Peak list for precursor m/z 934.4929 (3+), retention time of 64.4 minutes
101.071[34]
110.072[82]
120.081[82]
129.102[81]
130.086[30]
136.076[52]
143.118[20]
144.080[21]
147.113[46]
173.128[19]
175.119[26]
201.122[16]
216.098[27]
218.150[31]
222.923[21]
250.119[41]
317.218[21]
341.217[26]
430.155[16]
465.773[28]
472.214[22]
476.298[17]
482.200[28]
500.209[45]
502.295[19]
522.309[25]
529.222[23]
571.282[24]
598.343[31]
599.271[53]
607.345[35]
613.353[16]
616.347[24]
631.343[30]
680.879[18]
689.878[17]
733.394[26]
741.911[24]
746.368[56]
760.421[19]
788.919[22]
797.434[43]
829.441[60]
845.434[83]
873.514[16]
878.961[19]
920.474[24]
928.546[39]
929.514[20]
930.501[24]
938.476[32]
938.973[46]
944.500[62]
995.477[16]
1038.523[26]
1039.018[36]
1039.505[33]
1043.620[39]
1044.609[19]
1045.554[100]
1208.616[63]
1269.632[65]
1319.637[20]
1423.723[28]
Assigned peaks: 147.113 [y1], 218.150 [y2], 317.218 [y3], 502.295 [y5], 631.343 [y6], 746.368 [y7], 845.434 [y8], 944.500 [y9], 1045.554 [y10], 1208.616 [y11], 1423.723 [y13], 476.298 [b4], 613.353 [b5], 760.421 [b6], 873.514 [b7], 465.773 [b8^2], 1043.620 [b9], 522.309 [b9^2], 616.347 [b11^2], 689.878 [b12^2], 733.394 [b13^2], 797.434 [b14^2], 878.961 [b15^2], 129.102 [y1-H2O], 130.086 [y1-NH3], 201.122 [y2-NH3], 1319.637 [y12-NH3], 607.345 [b11-H2O^2], 680.879 [b12-H2O^2], 788.919 [b14-NH3^2], 920.474 [b16-H2O^2], 216.098 [SQ internal], 430.155 [DENA internal], 101.071 [Imm-Q], 110.072 [Imm-H], 120.081 [Imm-F], 136.076 [Imm-Y]
Proposed sequence: KPIHHFLGISTFSQYTVVDENAVAK (prob. 0.99)
Mods: none
Calculated mass: 2800.4548 Da
Intensity explained: 62%
Species: Homo sapiens
Precursor neutral mass: 2800.457 Da

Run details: This one is from Homo sapiens. Conditions of this sample: material: liver tissue; method: LC-MS/MS, Q Exactive HF. Protein cleavage by trypsin. Precursor fragmentation: HCD.